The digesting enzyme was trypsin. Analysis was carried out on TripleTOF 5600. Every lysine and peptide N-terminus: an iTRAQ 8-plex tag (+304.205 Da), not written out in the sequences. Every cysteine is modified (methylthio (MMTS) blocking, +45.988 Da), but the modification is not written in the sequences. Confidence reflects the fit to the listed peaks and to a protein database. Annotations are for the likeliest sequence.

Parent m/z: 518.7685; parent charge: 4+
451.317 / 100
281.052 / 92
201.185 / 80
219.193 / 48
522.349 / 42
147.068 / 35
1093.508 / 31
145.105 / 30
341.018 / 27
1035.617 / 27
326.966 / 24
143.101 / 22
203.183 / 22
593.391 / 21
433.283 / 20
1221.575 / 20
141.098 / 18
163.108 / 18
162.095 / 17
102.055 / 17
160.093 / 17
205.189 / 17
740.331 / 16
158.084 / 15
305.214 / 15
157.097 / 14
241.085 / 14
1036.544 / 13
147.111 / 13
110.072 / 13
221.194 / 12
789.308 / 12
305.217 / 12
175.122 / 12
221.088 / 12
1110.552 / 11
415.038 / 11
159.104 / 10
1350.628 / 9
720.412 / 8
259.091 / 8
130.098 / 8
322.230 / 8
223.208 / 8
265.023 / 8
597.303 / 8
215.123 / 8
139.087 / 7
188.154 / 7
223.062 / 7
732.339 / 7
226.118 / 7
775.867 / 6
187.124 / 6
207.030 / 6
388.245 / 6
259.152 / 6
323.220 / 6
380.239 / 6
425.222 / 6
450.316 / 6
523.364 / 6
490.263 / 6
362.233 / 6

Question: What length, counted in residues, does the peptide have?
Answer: 12 residues.

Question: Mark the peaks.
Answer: E immonium 102.055 | y1 451.317 | y6(2+) 490.263 | y2 522.349 | y3 593.391 | b3 720.412 | b9(2+) 740.331 | b10(2+) 775.867 | b6 1093.508 | b7 1221.575 | b8 1350.628

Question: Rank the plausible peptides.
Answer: QMREEDQEEAAK, 99%